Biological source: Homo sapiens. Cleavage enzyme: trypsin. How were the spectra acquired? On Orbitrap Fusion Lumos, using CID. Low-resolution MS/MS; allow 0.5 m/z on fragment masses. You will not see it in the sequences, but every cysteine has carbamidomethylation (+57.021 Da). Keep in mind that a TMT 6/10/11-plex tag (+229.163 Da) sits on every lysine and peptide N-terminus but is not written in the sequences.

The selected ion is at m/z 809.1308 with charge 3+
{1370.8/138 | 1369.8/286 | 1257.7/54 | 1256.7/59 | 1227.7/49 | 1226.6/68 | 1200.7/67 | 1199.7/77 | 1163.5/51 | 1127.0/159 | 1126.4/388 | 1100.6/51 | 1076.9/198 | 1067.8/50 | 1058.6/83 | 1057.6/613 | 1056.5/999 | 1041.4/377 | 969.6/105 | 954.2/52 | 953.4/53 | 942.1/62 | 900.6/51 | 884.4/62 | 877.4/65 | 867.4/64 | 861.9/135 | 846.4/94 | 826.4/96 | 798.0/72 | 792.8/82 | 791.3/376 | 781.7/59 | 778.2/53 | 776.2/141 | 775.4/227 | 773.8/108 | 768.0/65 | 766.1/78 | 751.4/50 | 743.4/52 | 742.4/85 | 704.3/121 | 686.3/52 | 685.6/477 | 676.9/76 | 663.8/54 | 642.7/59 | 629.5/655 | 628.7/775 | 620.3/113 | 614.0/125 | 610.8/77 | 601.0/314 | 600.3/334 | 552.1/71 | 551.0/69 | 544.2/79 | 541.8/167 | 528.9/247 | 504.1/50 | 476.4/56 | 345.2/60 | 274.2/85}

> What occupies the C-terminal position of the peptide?
The residue is arginine (R).

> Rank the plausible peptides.
  LTAINGTSLVGLPLAACQAAVR, almost certain, 99%

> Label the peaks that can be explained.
{"274.2": "y2", "345.2": "y3", "544.2": "y5", "704.3": "y6", "775.4": "y7", "846.4": "y8", "1056.5": "y10", "528.9": "y10^2", "1226.6": "y12", "614.0": "y12^2", "742.4": "b5", "900.6": "b7", "1100.6": "b9", "1199.7": "b10", "1256.7": "b11", "628.7": "b11^2", "1369.8": "b12", "685.6": "b12^2", "826.4": "b15^2", "861.9": "b16^2", "1041.4": "b19^2", "1076.9": "b20^2", "1126.4": "b21^2", "686.3": "y6-H2O", "969.6": "b8-H2O", "1067.8": "b20-H2O^2", "600.3": "b10^2 or a4", "743.4": "b5 iso1", "776.2": "y7 iso1", "1057.6": "y10 iso1", "1200.7": "b10 iso1", "1227.7": "y12 iso1", "1257.7": "b11 iso1", "1370.8": "b12 iso1"}

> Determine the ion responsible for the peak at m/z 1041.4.
At m/z 1041.4: b19^2, corresponding to the first 19 residues (LTAINGTSLVGLPLAACQA), charge 2+.

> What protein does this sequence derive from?
Amyloid-beta A4 precursor protein-binding family A member 3 (APBA3, O96018), residues 444 to 465.